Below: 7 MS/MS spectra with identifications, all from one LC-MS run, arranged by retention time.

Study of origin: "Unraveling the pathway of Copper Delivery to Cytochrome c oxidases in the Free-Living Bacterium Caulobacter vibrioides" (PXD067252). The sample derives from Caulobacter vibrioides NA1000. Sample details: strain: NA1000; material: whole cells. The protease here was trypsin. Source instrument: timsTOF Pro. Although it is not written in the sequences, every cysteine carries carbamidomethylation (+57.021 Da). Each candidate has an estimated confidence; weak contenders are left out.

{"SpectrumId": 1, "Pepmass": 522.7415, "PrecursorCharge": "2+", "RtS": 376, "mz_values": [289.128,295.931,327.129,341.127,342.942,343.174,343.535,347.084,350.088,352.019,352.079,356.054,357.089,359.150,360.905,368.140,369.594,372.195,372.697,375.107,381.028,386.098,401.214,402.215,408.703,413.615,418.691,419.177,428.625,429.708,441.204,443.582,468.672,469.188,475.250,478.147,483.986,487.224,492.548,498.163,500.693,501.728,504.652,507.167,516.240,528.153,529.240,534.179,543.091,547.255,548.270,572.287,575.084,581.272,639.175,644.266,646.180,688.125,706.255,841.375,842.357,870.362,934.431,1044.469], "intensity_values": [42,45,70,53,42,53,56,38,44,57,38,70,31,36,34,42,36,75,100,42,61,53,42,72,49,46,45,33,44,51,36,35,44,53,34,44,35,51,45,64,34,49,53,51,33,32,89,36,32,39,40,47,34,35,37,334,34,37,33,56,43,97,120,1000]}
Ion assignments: y3 +PER at 401.214, y4 +D at 516.240, y6++ +AR at 372.195, y7++ +D at 429.708, y8++ +D at 487.224, b5 at 529.240, b6 +D at 644.266, b8 +PE at 870.362, y7-NH3 at 841.375, prec at 1044.469
Candidate peptides:
1. ADDARDPER | high
Theoretical neutral mass: 1043.4632 Da
Precursor mass error: +5.0 ppm
Bonds covered: 6 of 8
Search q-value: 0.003
Protein: 2-polyprenylphenol 6-hydroxylase accessory protein ubiB (CCNA_03421, A0A0H3CD82)
Position in protein: 2-10
Stretches of unproven order: A4-R5, P7-E8

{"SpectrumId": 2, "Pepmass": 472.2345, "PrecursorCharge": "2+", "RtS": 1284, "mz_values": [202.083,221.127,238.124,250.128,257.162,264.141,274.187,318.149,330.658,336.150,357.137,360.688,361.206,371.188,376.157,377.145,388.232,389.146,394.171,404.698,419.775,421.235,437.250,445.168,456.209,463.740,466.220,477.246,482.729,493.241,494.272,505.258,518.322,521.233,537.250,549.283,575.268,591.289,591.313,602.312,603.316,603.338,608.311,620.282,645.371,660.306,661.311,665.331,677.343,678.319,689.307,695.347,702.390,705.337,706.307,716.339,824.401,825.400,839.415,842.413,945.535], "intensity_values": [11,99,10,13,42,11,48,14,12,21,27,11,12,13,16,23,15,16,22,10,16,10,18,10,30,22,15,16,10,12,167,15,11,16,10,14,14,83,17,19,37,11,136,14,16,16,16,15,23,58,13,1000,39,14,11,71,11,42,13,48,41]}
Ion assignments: y2 +VR at 274.187, y3 +Y at 437.250, y4 +G at 494.272, y5 +N at 608.311, y6 +S at 695.347, y7 +F at 842.413, y2-NH3 at 257.162, y4-NH3 at 477.246, y5-NH3 at 591.289, y6-H2O at 677.343, y6-NH3 at 678.319, y7-H2O at 824.401, a2 at 221.127, internal-SN at 202.083
Candidate peptides:
1. TFSNGYVR | high
Theoretical neutral mass: 942.4559 Da
Precursor mass error: -1.6 ppm
Bonds covered: 6 of 7
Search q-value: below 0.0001
Protein: TonB-dependent receptor (CCNA_03249, A0A0H3CBW4)
Position in protein: 250-257
Stretches of unproven order: V7-R8

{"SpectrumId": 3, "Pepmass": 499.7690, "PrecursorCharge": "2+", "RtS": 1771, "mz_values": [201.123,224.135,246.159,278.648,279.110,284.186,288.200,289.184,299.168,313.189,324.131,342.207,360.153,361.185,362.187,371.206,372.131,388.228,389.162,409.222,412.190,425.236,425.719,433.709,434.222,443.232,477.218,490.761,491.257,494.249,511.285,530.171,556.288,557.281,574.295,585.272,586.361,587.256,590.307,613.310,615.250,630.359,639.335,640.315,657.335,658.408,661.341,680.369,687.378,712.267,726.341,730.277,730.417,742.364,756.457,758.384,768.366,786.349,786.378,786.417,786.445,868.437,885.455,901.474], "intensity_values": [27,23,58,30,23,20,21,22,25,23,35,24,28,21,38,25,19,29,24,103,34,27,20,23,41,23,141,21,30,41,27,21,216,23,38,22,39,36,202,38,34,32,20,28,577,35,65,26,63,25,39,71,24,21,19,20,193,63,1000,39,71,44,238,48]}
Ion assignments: y2 +AR at 246.159, y3 +Y at 409.222, y4 +F at 556.288, y4++ at 278.648, y5 +T at 657.335, y6 +E at 786.378, y7 +V at 885.455, y7++ at 443.232, b3 +LVE at 342.207, b5 +TF at 590.307, y5-H2O at 639.335, y5-NH3 at 640.315, y6-H2O at 768.366, y7-NH3 at 868.437, y7-H2O++ at 434.222, b4-H2O at 425.236, prec-H2O++ at 490.761, prec-NH3++ at 491.257, internal-TFY at 412.190
Candidate peptides:
1. LVETFYAR | high
Theoretical neutral mass: 997.5233 Da
Precursor mass error: +0.2 ppm
Bonds covered: 6 of 7
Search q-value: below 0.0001
Protein: Truncated hemoglobin (CCNA_03152, A0A0H3CE28)
Position in protein: 24-31
Stretches of unproven order: A7-R8

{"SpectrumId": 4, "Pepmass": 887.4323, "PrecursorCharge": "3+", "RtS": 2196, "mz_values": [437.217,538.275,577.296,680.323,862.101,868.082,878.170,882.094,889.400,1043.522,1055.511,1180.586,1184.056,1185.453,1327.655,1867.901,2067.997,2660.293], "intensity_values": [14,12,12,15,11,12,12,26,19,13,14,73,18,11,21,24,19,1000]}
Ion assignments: y6 at 680.323, y10++ at 538.275, b4 at 437.217, b10 at 1043.522, b11 +H at 1180.586, b12 +F at 1327.655, b19 at 1867.901, b21 +LS at 2067.997, b24++ +PSD at 1184.056, prec at 2660.293
Candidate peptides:
1. LGEHDGLAHLHFGGGSPNALSPSDFK | fairly high
Theoretical neutral mass: 2659.2779 Da
Precursor mass error: -1.1 ppm
Bonds covered: 9 of 25
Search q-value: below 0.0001
Protein: Coproporphyrinogen-III oxidase (hemN, A0A0H3C9G8)
Position in protein: 99-124
Stretches of unproven order: L1-H4, D5-L10, G13-S16, P17-A19, P22-D24, F25-K26

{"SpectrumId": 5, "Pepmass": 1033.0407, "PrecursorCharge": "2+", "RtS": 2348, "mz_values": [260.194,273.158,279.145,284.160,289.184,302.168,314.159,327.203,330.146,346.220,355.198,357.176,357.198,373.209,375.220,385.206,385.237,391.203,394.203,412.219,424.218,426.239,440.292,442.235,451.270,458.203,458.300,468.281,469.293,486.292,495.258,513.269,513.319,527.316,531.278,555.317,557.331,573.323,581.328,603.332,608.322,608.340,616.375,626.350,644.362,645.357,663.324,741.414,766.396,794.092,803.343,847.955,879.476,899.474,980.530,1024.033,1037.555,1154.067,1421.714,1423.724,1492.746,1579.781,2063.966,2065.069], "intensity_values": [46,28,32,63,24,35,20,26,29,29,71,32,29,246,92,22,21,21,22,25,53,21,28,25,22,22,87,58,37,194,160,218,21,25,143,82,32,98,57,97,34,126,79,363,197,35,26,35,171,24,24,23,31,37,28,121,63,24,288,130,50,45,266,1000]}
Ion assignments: y2 +LK at 260.194, y3 +D at 375.220, y5 +EV at 603.332, y6 +Y at 766.396, y7 +L at 879.476, y8 +T at 980.530, y9 +G at 1037.555, y13 at 1421.714, y14 +A at 1492.746, y15 +S at 1579.781, b3 +LTS at 302.168, b4 +A at 373.209, b5 +L at 486.292, b6 +S at 573.323, b7 +A at 644.362, b8 +P at 741.414, b10 +TG at 899.474, b3-H2O at 284.160, b4-H2O at 355.198, b5-H2O at 468.281, b6-H2O at 555.317, b7-H2O at 626.350, a5 at 458.300, prec-H2O++ at 1024.033, prec at 2065.069, internal-SAPT at 357.176
Candidate peptides:
1. LTSALSAPTGEGTLYEVDLK | high
Theoretical neutral mass: 2064.0627 Da
Precursor mass error: +2.0 ppm
Bonds covered: 14 of 19
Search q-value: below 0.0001
Protein: Bifunctional glutamine synthetase adenylyltransferase/adenylyl-removing enzyme (glnE, Q9A4S7)
Position in protein: 756-775
Stretches of unproven order: L1-S3, T9-G10, E16-V17, L19-K20

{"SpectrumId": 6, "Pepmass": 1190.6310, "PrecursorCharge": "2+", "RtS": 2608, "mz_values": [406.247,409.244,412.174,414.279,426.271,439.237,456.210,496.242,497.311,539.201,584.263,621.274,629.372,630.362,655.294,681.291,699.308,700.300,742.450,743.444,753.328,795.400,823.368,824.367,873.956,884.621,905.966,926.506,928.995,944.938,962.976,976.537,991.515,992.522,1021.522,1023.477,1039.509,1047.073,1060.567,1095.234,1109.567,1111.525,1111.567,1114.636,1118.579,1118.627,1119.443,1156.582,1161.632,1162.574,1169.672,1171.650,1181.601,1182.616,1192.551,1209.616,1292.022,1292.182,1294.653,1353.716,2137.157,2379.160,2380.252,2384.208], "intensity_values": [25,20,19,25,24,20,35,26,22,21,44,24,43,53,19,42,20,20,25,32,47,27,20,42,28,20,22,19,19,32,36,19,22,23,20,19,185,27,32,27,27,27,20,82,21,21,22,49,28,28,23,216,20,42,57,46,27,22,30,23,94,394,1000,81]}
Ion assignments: y6 at 629.372, y7 +L at 742.450, y11 at 1114.636, y12 +G at 1171.650, y22 at 2137.157, b7 at 584.263, b8 +D at 699.308, b11 +LQV at 1039.509, b13 +AV at 1209.616, y20-NH3++ at 976.537, y22-NH3++ at 1060.567, b8-H2O at 681.291, prec-H2O++ at 1181.601, prec at 2380.252, internal-PATAD at 456.210
Candidate peptides:
1. DGAPATADLQVAVGPGAFLPQGTVK | fairly high
Theoretical neutral mass: 2379.2434 Da
Precursor mass error: +1.7 ppm
Bonds covered: 8 of 24
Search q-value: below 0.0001
Protein: Translocation and assembly module TamB C-terminal domain-containing protein (CCNA_01676, A0A0H3C8I6)
Position in protein: 689-713
Stretches of unproven order: D1-A3, P4-A7, L9-V11, A12-V13, P15-F18, P20-K25

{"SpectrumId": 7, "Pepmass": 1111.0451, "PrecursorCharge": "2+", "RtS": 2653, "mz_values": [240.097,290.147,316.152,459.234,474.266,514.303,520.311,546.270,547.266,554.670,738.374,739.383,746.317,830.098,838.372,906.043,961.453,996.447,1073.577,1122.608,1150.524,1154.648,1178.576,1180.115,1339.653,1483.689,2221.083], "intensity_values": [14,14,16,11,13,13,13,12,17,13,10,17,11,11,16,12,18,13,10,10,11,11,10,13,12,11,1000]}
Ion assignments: y2 +DR at 290.147, y4 +AI at 474.266, y6 +YT at 738.374, y9 +HVV at 1073.577, y17++ at 961.453, b5 at 546.270, b14 at 1483.689, y18-NH3++ at 996.447, prec at 2221.083
Candidate peptides:
1. VLSDMPMAMTAHVVYTAIDR | fairly high
Theoretical neutral mass: 2220.0741 Da
Precursor mass error: +0.7 ppm
Bonds covered: 6 of 19
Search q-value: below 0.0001
Protein: beta-N-acetylhexosaminidase (CCNA_02085, A0A0H3C9G9)
Position in protein: 212-231
Stretches of unproven order: V1-S3, D4-M5, P6-A11, H12-V14, Y15-T16, A17-I18, D19-R20